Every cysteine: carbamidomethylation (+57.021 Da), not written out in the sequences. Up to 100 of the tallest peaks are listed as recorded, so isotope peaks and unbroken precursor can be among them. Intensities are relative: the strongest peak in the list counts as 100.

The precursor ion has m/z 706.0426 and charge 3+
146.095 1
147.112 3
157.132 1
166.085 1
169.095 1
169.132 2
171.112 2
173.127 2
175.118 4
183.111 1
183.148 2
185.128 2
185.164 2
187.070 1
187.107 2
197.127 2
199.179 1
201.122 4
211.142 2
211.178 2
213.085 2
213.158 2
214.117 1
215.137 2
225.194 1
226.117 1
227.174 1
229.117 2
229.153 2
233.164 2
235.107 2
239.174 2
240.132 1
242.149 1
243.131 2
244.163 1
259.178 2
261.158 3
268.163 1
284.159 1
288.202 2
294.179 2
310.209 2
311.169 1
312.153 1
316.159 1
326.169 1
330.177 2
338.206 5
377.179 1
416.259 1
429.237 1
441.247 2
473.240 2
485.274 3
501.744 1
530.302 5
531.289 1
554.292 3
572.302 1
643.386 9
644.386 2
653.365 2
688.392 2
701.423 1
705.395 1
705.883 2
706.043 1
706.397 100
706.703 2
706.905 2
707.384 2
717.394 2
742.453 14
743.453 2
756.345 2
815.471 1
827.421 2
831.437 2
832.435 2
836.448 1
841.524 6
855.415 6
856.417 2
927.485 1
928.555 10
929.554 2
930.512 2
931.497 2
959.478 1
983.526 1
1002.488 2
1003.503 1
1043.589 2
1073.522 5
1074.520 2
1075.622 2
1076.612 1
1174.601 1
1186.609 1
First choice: (+26.02)-ELDRDTVFALVNYIFFK
Conf.: 25%
Next best: something unlisted, probability 75%
Marked peaks:
147.112,y1
294.179,y2
441.247,y3
717.394,y5
831.437,y6
930.512,y7
1043.589,y8
756.345,b6
855.415,b7
1002.488,b8
501.744,b8^2
1073.522,b9
1186.609,b10
827.421,a7
706.043,precursor^3
832.435,y6 isotope
856.417,b7 isotope
1074.520,b9 isotope

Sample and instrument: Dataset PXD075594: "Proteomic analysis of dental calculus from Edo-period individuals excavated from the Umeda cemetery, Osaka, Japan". Biological source: Homo sapiens. Conditions of this sample: material: dental calculus (archaeological). Protease: trypsin. Measured on Q Exactive Plus (HCD).